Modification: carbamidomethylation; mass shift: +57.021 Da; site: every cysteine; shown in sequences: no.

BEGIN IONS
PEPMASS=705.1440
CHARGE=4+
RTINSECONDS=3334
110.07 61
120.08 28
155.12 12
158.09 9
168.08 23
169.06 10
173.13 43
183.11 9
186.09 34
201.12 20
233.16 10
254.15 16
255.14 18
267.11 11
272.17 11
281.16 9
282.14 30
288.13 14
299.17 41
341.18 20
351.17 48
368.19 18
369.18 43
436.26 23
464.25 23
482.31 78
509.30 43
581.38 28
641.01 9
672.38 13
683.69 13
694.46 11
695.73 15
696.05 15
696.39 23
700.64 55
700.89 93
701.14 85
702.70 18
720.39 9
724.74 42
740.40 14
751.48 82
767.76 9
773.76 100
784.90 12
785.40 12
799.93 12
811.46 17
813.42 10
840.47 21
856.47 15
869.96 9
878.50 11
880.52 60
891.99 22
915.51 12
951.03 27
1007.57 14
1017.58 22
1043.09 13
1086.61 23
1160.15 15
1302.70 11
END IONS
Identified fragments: 272.17 = y2+ +PR, 482.31 = y4+ +PL, 581.38 = y5+ +V, 694.46 = y6+ +L, 751.48 = y7+ +G, 880.52 = y8+ +E, 1017.58 = y9+ +H, 509.30 = y9++, 915.51 = y17++, 951.03 = y18++ +A, 1007.57 = y19++ +L, 1043.09 = y20++ +A, 695.73 = y20+++, 1086.61 = y21++ +S, 724.74 = y21+++, 1160.15 = y22++ +F, 773.76 = y22+++, 811.46 = y23+++ +I, 840.47 = y24+++ +S, 186.09 = b2+ +QG, 299.17 = b3+ +L, 672.38 = b14++, 255.14 = y2-NH3+, 168.08 = b2-H2O+, 169.06 = b2-NH3+, 281.16 = b3-H2O+, 282.14 = b3-NH3+, 368.19 = b4-H2O+, 369.18 = b4-NH3+, 799.93 = b16-H2O++, 856.47 = b17-H2O++, 891.99 = b18-H2O++, 158.09 = a2+, 700.64 = precursor-H2O++++, 700.89 = precursor-NH3++++, 173.13 = internal LS-CO, 183.11 = internal LS-H2O, 201.12 = internal LS, 267.11 = internal HE, 110.07 = immonium H, 120.08 = immonium F, 701.14 = precursor-NH3++++ isotope
Matches:
* QGLSIFSALAAARGICIAHEGLVPLPR, 99%
Modified residues: only the fixed ones; Molecular formula: C126H209N37O34S; Monoisotopic mass: 2816.5483 Da; Explained intensity: 80%; Bond coverage: 17 of 26; Precursor neutral mass: 2816.547 Da; Order not shown by the fragments: Q1-G2, A11-G14, I15-A18, P24-L25, P26-R27

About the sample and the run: Sample details: run type: standard. Precursors were fragmented using HCD. No biological sample was used; the peptides were synthesised.